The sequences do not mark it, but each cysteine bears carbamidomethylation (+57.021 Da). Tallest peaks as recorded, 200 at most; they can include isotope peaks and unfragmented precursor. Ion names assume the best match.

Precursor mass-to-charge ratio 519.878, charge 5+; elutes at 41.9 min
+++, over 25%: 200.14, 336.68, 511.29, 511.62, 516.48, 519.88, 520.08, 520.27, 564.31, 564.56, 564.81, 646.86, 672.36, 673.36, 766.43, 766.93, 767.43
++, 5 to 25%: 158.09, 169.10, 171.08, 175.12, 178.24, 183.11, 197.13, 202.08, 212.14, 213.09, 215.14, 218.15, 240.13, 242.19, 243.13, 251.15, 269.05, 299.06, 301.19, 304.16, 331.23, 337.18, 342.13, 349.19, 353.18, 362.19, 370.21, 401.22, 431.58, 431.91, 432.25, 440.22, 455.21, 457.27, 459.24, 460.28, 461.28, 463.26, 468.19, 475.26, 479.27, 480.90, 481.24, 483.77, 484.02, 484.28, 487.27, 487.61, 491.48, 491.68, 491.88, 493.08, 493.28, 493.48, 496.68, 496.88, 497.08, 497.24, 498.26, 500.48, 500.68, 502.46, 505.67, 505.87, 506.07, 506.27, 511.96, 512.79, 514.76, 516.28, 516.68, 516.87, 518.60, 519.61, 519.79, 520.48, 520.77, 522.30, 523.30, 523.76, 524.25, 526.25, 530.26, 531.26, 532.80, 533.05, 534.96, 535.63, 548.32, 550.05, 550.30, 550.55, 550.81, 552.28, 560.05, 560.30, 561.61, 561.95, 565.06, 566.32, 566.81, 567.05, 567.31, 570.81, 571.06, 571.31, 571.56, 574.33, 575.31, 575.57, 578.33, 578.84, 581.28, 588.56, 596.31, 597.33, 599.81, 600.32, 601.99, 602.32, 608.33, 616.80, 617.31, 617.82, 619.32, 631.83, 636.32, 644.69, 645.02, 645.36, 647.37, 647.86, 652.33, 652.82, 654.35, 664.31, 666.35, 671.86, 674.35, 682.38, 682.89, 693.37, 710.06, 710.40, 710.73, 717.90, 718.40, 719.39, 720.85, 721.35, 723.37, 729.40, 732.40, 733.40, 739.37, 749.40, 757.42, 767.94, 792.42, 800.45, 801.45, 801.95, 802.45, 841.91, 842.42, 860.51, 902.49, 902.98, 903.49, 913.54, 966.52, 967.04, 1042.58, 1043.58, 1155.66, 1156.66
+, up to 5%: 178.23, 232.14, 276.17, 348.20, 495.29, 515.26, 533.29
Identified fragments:
ion	m/z
AP internal	169.10
b2-17	183.11
PV internal	197.13
b2	200.14
SN internal	202.08
PD internal	213.09
LE-28 internal	215.14
y2	218.15
IK internal	242.19
LE internal	243.13
HL internal	251.15
TS[Phospho] internal	269.05
b3	301.19
y3	331.23
y6(2+)	336.68
y6(2+) isotope	337.18
PDE internal	342.13
y9(3+)	348.20
b4-98	370.21
y11(3+)	431.58
y11(3+) isotope	431.91
y11(3+) 2nd isotope	432.25
b8(2+)	440.22
PDEL internal	455.21
y8(2+)	457.27
y4	460.28
y4 isotope	461.28
b4	468.19
b14(3+)	480.90
b10-98(2+)	483.77
b10-98(2+) isotope	484.28
HLEI internal	493.28
b9(2+)	497.24
y23(5+)	505.67
y23(5+) isotope	505.87
y23(5+) 2nd isotope	506.07
y23(5+) 3rd isotope	506.27
y14(3+)	511.29
y14(3+) isotope	511.62
y14(3+) 2nd isotope	511.96
y9-18(2+)	512.79
prec-17(5+)	516.48
prec-17(5+) isotope	516.68
prec-17(5+) 2nd isotope	516.87
prec(5+)	519.88
prec(5+) isotope	520.08
prec(5+) 2nd isotope	520.27
b10-18(2+)	523.76
b10-17(2+)	524.25
PDELA internal	526.25
y15(3+)	534.96
b16(3+)	561.61
b16(3+) isotope	561.95
b6-98	566.32
y5	575.31
y10(2+)	578.33
y10(2+) isotope	578.84
b11(2+)	581.28
PVKSNA internal	597.33
y17(3+)	601.99
y17(3+) isotope	602.32
b12(2+)	616.80
PAAHLE internal	619.32
y18(3+)	644.69
y18(3+) isotope	645.02
y11(2+)	646.86
y11(2+) isotope	647.37
y11(2+) 2nd isotope	647.86
b13(2+)	652.33
b13(2+) isotope	652.82
y6-18	654.35
b6	664.31
b14-98(2+)	671.86
y6	672.36
y6 isotope	673.36
b19(3+)	674.35
y12(2+)	682.38
y12(2+) isotope	682.89
y20(3+)	710.06
y20(3+) isotope	710.40
y20(3+) 2nd isotope	710.73
y13(2+)	717.90
y13(2+) isotope	718.40
b14(2+)	720.85
b14(2+) isotope	721.35
y14-18(2+)	757.42
y14(2+)	766.43
y14(2+) isotope	766.93
y14(2+) 2nd isotope	767.43
y14(2+) 3rd isotope	767.94
y7	800.45
y15(2+)	801.95
y15(2+) isotope	802.45
b16(2+)	841.91
y17(2+)	902.49
y8	913.54
y18(2+)	966.52
y9	1042.58
y9 isotope	1043.58
y10	1155.66
y10 isotope	1156.66
Best match: AKTS[Phospho]PVKSNAPAAHLEIKPDELAK
Match probability: 0.80
Other contenders: AKT[Phospho]SPVKSNAPAAHLEIKPDELAK - 0.20
Same sequence; the site is what is uncertain.
Source protein: SPATS2-like protein (Spats2l, Q91WJ7)
Protein positions: 192-215
Species: Mus musculus
Neutral mass: 2594.354 Da

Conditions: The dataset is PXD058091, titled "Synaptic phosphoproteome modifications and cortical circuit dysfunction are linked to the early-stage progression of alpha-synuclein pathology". The sample material stems from Mus musculus. Experimental condition: strain: C57; material: sensorimotor cortex homogenate; treatment: alpha-synuclein preformed fibrils; time: 3 months post-injection; extract: phosphopeptide enrichment (PolyMAC). Protease used: trypsin. Instrument: Orbitrap Fusion Lumos, HCD.